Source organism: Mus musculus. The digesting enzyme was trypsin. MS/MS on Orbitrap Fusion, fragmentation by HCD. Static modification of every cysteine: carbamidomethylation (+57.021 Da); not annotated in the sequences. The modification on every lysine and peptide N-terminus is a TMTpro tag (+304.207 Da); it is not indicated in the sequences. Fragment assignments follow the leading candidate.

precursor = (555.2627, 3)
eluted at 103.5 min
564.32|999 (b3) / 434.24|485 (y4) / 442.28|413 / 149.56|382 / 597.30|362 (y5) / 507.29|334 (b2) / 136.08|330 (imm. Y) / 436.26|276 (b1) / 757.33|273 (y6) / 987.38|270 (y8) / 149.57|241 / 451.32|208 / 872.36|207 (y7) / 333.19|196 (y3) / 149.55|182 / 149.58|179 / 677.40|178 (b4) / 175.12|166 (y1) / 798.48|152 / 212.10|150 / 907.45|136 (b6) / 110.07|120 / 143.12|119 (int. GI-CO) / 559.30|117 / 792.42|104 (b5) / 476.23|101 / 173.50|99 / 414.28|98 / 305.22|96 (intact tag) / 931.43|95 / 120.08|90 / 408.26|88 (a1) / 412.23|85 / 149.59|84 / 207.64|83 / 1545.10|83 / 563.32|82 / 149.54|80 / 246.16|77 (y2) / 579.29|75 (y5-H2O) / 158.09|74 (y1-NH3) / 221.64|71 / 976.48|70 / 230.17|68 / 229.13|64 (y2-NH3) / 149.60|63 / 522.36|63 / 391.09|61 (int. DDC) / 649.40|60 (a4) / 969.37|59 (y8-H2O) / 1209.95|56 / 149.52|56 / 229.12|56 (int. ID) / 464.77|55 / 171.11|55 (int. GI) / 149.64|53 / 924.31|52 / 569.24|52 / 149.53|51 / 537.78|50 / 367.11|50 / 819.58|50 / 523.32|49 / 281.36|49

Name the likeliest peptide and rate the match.
MAGIDDCYTSAR (firm, 99%)

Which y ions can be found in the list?
y1, y2, y3, y4, y5, y6, y7 and y8.

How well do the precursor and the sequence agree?
Calculated m/z: 555.2628; error: -0.2 ppm.

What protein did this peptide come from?
Small ribosomal subunit protein uS5 (Rps2, P25444), residues 216 to 227; number of other genes with the same peptide: 1.

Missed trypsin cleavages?
No site was missed.